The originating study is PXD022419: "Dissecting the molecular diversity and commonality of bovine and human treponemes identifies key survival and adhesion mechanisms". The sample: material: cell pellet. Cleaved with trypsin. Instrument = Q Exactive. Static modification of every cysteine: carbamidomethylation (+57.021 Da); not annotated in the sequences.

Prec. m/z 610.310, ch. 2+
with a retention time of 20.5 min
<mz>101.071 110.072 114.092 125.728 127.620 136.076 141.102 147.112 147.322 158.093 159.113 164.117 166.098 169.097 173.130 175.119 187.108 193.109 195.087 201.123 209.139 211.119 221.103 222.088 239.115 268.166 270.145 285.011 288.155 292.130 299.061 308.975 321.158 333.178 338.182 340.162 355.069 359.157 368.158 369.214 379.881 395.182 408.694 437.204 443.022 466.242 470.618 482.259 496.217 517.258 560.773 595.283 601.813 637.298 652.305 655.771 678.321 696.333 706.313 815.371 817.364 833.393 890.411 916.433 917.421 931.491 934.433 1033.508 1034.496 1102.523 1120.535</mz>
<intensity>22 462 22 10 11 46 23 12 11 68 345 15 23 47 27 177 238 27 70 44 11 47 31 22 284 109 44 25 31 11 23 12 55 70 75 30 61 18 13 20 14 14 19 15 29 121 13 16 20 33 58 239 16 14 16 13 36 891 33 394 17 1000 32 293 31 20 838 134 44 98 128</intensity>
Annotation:
y1 +R: 175.119
y2 +Y: 338.182
y3 +Q: 466.242
y4 +E: 595.283
y5 +T: 696.333
y6 +H: 833.393
y7 +T: 934.433
y8 +V: 1033.508
y8 2+: 517.258
y9 +S: 1120.535
y9 2+: 560.773
b2 +VS: 187.108
y1-NH3: 158.093
y2-NH3: 321.158
y5-H2O: 678.321
y7-H2O: 916.433
y7-NH3: 917.421
y9-H2O: 1102.523
b2-H2O: 169.097
b3-H2O: 268.166
b4-H2O: 369.214
a2: 159.113
int(VT-CO): 173.130
int(VT): 201.123
int(TH-CO): 211.119
int(TH-H2O): 221.103
int(TH): 239.115
int(SVT-H2O): 270.145
int(SVT): 288.155
int(QY): 292.130
int(THT): 340.162
int(TEQ): 359.157
int(HTE): 368.158
int(HTEQ): 496.217
Q immonium: 101.071
H immonium: 110.072
Y immonium: 136.076
Assignment: VSVTHTEQYR (confidence 0.99)
Calculated mass: 1218.5993 Da; Bonds covered: 9 of 9; Source protein: Peptidase T (pepT, A0A0B7GVF1)